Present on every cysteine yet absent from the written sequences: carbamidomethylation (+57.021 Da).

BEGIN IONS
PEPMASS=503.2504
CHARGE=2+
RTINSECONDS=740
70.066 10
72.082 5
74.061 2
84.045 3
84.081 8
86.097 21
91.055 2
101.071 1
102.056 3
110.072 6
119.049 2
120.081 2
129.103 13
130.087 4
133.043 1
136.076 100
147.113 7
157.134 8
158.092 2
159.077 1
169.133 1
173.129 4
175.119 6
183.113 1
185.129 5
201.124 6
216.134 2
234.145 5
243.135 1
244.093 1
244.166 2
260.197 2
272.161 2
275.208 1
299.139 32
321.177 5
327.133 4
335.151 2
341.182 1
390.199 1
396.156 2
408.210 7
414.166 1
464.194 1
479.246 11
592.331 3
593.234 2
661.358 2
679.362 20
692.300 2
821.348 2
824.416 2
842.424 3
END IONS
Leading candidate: YYSIASSSK
Confidence: 99%
Not ruled out: none close
Chemical formula: C45H68N10O16
Calculated monoisotopic mass: 1004.4815 Da
Precursor error: +4.7 ppm
Intensity explained: 81%
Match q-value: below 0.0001
From protein: NADPH--cytochrome P450 reductase (Por, P37040)
Order not fixed by the main ion series: none
Peak identities:
immonium K-NH3: 84.081
immonium L/I: 86.097
y1-H2O+: 129.103
y1-NH3+: 130.087
immonium Y: 136.076
y1+: 147.113
int IA-CO: 157.134
int AS: 159.077
int SI-CO: 173.129
int SI-H2O: 183.113
int IA: 185.129
int SI: 201.124
y2-H2O+: 216.134
y2+: 234.145
int SIA: 272.161
a2+: 299.139
y3+: 321.177
b2+: 327.133
y4-H2O+: 390.199
b3-H2O+: 396.156
y4+: 408.210
b3+: 414.166
y5+: 479.246
y6+: 592.331
y7-H2O+: 661.358
y7+: 679.362
y8-H2O+: 824.416
y8+: 842.424

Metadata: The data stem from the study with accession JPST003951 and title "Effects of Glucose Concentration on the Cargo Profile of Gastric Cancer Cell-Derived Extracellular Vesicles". Sample source (organism): Mus musculus. Recorded for this sample: strain: GAN-KP gastric cancer cells; material: extracellular vesicles from conditioned medium. The digestion used trypsin. Instrument: Q Exactive.